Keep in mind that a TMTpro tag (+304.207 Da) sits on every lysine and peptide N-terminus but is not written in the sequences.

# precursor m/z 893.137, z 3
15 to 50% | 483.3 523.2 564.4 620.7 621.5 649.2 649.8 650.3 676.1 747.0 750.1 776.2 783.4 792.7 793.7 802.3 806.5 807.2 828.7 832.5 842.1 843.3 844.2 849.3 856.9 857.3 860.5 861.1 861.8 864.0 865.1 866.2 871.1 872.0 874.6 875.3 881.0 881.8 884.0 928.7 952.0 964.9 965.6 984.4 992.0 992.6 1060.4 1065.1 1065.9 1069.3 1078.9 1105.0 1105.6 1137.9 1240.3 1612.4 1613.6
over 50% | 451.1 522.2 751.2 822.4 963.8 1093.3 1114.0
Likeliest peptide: ELEAFAQFGSDLDQATQAK, 99%
Modified residues: only the fixed ones
Calculated monoisotopic mass: 2676.3892 Da
Bond coverage: 11 of 18
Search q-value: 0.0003
Precursor neutral mass: 2676.389 Da
Interpreted peaks: 451.1: y(1) | 522.2: y(2) | 523.2: y(2) 13C | 649.2: b(9)^2 | 676.1: b(3) | 750.1: b(11)^2 | 751.2: y(4) | 792.7: y(12)^2 | 806.5: b(12)^2 | 822.4: y(5) | 856.9: y(13)^2 | 928.7: b(14)^2 | 963.8: b(15)^2 | 965.6: b(6) or y(15)^2 | 1069.3: b(17)-18^2 | 1093.3: b(7) | 1105.0: b(18)-18^2 | 1114.0: b(18)^2 | 1240.3: b(8)

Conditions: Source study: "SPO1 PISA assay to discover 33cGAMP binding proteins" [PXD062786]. The sample comes from Bacillus phage SPO1. The sample: material: phage-infected cell lysate; extract: soluble protein after heat treatment (PISA); multiplexed conditions: buffer control, 3′3′-cGAMP 200 µM, 3′3′-cGG 200 µM; heat gradient 48–58 °C. The proteins were cleaved with trypsin. Spectra were recorded on Orbitrap Eclipse using CID fragmentation. Expect fragment mass errors of up to 0.5 m/z.